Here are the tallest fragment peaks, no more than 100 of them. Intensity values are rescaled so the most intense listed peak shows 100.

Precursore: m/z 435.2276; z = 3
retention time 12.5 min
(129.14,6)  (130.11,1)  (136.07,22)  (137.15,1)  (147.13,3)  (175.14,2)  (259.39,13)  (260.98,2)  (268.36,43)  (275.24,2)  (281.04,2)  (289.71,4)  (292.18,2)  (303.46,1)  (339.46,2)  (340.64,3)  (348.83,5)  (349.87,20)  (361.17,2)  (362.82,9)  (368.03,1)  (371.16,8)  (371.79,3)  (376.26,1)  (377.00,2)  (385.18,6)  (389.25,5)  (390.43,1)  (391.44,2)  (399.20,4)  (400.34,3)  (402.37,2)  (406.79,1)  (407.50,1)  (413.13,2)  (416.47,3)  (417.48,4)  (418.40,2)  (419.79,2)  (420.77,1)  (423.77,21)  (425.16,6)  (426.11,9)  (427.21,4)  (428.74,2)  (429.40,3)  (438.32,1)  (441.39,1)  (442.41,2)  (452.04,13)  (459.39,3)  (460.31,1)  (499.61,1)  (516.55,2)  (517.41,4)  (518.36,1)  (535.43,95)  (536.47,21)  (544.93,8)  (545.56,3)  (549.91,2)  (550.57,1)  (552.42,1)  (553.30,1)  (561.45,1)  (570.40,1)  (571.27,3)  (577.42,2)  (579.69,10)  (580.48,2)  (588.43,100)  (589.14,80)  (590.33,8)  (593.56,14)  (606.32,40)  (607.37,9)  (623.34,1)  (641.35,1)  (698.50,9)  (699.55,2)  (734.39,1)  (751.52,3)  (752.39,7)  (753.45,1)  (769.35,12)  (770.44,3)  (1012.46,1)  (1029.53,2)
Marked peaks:
ion	m/z
y1	147.13
y4	535.43
y4 2+	268.36
y5	698.50
y5 2+	349.87
y7 2+	452.04
y9 2+	544.93
y10 2+	588.43
b4	402.37
b5	459.39
b6	606.32
b7	769.35
b9	1029.53
y4-H2O	517.41
b7-NH3	752.39
b10 2+ or y10-H2O 2+	579.69
precursor-H2O 3+	429.40
immonium Y	136.07
y4-H2O 13C	518.36
y4 13C	536.47
b6 13C	607.37
y5 13C	699.55
b7-NH3 13C	753.45
b7 13C	770.44
Proposed sequence: KSGEGFYPYKK
Match probability: 99%
Also possible: nothing close
Modified residues: none
Formula: C62H90N14O17
Theoretical neutral mass: 1302.6608 Da
Precursor error: +0.1 ppm
Share of listed intensity explained: 60%
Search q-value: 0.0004
Observed mass: 1302.661 Da
Order taken from the database: G3-E4, P8-Y9

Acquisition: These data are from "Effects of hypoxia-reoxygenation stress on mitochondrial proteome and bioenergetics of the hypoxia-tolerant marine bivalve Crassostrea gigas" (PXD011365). In terms of species, the sample is from Magallana gigas. The study asks how hypoxia-reoxygenation stress changes mitochondrial function and the mitochondrial proteome and phosphoproteome of the hypoxia-tolerant Pacific oyster. Gill mitochondria from oysters exposed to normoxia (control), 24 h hypoxia, or hypoxia followed by 1 h reoxygenation were analysed. Total mitochondrial proteome (n=3 per condition) and phosphoprotein-enriched fractions (n=5 per condition) were measured. Sample conditions: material: gill mitochondria. Digestion protease: trypsin. Note that fragmentation was by CID. Low-resolution MS/MS; allow 0.5 m/z on fragment masses.